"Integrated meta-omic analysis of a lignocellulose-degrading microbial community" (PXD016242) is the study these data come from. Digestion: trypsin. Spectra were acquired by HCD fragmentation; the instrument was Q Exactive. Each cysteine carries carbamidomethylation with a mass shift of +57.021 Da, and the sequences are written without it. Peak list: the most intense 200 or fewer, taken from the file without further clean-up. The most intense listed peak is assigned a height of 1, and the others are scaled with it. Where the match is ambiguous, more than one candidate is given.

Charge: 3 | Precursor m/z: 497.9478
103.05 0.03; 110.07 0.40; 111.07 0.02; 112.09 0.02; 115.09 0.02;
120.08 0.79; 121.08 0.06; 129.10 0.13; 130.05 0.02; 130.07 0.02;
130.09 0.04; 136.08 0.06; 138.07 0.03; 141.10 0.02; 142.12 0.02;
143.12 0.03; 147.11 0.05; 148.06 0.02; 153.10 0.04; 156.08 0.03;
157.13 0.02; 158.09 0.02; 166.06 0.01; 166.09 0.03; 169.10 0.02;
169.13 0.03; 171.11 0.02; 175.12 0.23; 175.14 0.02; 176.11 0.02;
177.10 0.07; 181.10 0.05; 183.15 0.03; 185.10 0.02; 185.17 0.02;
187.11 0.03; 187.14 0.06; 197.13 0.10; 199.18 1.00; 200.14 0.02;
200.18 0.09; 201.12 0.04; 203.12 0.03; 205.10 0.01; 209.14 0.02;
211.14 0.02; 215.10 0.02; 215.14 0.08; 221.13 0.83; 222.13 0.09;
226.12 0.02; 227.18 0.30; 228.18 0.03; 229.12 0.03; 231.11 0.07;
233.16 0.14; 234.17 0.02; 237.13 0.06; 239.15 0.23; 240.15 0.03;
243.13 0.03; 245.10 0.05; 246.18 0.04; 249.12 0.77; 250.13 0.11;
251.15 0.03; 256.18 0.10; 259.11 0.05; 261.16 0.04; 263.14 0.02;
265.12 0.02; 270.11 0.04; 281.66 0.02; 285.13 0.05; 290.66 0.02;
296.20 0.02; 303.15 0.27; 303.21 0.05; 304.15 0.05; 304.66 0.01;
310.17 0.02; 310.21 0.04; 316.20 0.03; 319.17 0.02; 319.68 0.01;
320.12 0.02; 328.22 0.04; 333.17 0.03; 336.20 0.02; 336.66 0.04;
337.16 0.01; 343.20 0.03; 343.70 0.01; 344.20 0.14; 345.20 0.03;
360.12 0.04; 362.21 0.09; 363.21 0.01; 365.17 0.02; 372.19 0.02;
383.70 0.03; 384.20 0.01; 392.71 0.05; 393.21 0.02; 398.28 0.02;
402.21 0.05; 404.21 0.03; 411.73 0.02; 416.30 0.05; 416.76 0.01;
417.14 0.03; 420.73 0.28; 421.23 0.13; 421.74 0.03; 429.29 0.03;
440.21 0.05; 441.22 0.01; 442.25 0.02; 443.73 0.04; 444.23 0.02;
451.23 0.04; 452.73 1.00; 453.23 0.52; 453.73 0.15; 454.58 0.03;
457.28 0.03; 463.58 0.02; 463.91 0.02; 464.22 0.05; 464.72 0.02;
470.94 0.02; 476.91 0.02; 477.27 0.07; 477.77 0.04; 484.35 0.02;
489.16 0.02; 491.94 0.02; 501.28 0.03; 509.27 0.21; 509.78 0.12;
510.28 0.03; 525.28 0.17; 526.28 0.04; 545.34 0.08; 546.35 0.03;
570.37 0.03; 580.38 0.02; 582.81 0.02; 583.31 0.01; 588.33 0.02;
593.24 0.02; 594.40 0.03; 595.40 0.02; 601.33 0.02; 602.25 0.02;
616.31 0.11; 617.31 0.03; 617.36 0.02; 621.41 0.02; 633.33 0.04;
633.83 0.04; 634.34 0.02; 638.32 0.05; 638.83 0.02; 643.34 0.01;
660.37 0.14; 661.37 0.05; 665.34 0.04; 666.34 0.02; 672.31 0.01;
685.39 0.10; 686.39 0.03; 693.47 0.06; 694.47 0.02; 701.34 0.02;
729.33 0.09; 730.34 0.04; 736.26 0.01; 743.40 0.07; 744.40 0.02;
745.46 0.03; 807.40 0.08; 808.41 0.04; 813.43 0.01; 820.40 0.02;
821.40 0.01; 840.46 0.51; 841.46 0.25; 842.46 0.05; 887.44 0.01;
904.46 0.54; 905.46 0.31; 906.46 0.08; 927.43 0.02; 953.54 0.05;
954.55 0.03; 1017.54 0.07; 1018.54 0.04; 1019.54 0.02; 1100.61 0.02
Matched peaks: 175.12 is y1 +R, 303.21 is y2 +K, 416.30 is y3 +I, 545.34 is y4 +E, 660.37 is y5 +D, 807.40 is y6 +M[+15.9949], 404.21 is y6++, 904.46 is y7 +P, 452.73 is y7++, 1017.54 is y8 +L, 509.27 is y8++, 582.81 is y9++ +F, 633.33 is y10++ +T, 227.18 is b2 +LL, 328.22 is b3 +T, 158.09 is y1-NH3, 200.14 is y3-NH3++, 643.34 is y5-NH3, 743.40 is y6-CH4SO, 840.46 is y7-CH4SO, 420.73 is y7-CH4SO++, 443.73 is y7-H2O++, 953.54 is y8-CH4SO, 477.27 is y8-CH4SO++, 1100.61 is y9-CH4SO, 601.33 is y10-CH4SO++, 310.21 is b3-H2O, 457.28 is b4-H2O, 570.37 is b5-H2O, 199.18 is a2, 491.94 is p-H2O+++, 183.15 is int. LP-CO, 187.14 is int. LT-CO, 197.13 is int. LT-H2O, 211.14 is int. LP, 215.14 is int. LT, 221.13 is int. TF-CO, 231.11 is int. TF-H2O, 233.16 is int. FL-CO, 243.13 is int. EI, 245.10 is int. PM[+15.9949], 249.12 is int. TF, 261.16 is int. FL, 344.20 is int. LTF-H2O, 360.12 is int. PM[+15.9949]D, 362.21 is int. LTF, 489.16 is int. PM[+15.9949]DE, 602.25 is int. PM[+15.9949]DEI, 730.34 is int. PM[+15.9949]DEIK, 112.09 is immonium R-NH3, 120.08 is immonium F, 121.08 is immonium F isotope, 200.18 is a2 isotope, 222.13 is int. TF-CO isotope, 228.18 is b2 isotope, 234.17 is int. FL-CO isotope, 250.13 is int. TF isotope, 345.20 is int. LTF-H2O isotope, 363.21 is int. LTF isotope, 421.23 is y7-CH4SO++ isotope, 421.74 is y7-CH4SO++ 2nd isotope, 444.23 is y7-H2O++ isotope, 453.23 is y7++ isotope, 453.73 is y7++ 2nd isotope, 477.77 is y8-CH4SO++ isotope, 509.78 is y8++ isotope, 510.28 is y8++ 2nd isotope, 546.35 is y4 isotope, 583.31 is y9++ isotope, 633.83 is y10++ isotope, 634.34 is y10++ 2nd isotope, 661.37 is y5 isotope, 744.40 is y6-CH4SO isotope, 808.41 is y6 isotope, 841.46 is y7-CH4SO isotope, 842.46 is y7-CH4SO 2nd isotope, 905.46 is y7 isotope, 906.46 is y7 2nd isotope, 954.55 is y8-CH4SO isotope, 1018.54 is y8 isotope, 1019.54 is y8 2nd isotope
Possible identities:
1. LLTFLPM[+15.9949]DEIKR (near certain, 99%)
Mods: oxidation on M7
Formula: C68H114N16O19S
Theoretical neutral mass: 1490.8167 Da
Precursor mass error: +3.3 ppm
Intensity explained: 71%
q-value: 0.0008
Source protein: Tyrosine--tRNA ligase (tyrS, F4LR34)
Taxon: Tepidanaerobacter acetatoxydans
Measured neutral mass: 1490.822 Da
Order taken from the database: none